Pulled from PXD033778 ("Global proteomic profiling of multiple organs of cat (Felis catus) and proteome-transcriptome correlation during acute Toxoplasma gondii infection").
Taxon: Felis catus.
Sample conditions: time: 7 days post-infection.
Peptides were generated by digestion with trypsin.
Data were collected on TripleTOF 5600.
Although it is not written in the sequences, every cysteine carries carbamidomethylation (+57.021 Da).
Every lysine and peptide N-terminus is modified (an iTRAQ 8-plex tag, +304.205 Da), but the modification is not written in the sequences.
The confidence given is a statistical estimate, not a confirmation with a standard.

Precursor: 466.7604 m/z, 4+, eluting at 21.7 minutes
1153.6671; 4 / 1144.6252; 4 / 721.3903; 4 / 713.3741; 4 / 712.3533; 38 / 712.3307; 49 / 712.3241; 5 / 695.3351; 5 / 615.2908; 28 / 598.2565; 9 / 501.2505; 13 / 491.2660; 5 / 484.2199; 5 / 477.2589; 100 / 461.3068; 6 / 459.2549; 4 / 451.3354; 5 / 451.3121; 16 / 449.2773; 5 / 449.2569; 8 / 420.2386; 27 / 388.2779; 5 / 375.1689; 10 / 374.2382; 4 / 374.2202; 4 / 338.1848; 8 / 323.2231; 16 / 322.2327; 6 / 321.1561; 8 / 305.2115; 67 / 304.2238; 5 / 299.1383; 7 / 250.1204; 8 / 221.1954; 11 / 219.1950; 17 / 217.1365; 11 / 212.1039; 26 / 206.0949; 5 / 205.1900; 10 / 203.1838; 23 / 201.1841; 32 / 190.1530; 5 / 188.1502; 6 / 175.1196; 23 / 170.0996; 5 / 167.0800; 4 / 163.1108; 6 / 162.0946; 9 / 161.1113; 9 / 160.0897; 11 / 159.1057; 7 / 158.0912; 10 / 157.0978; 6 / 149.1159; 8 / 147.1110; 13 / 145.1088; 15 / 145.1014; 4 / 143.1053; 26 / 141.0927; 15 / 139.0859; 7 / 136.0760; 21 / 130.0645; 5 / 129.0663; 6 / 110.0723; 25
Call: NGPFKPNYYR
Confidence in the match: high
PTMs: only the fixed ones | Elemental formula: C73[13C]14H130N22[15N]2O21 | Precursor error: -6.8 ppm | Matched intensity: 30% | Bonds covered: 6 of 9 | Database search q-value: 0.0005 | Order taken from the database: N1-F4
Annotation: 136.0760 [Y immonium]; 158.0912 [y1-17]; 175.1196 [y1]; 305.2115 [tag ion]; 321.1561 [y2-17]; 338.1848 [y2]; 375.1689 [int PNY]; 459.2549 [b2-17]; 484.2199 [y3-17]; 501.2505 [y3]; 598.2565 [y4-17]; 615.2908 [y4]; 712.3307 [y5]; 1144.6252 [y6]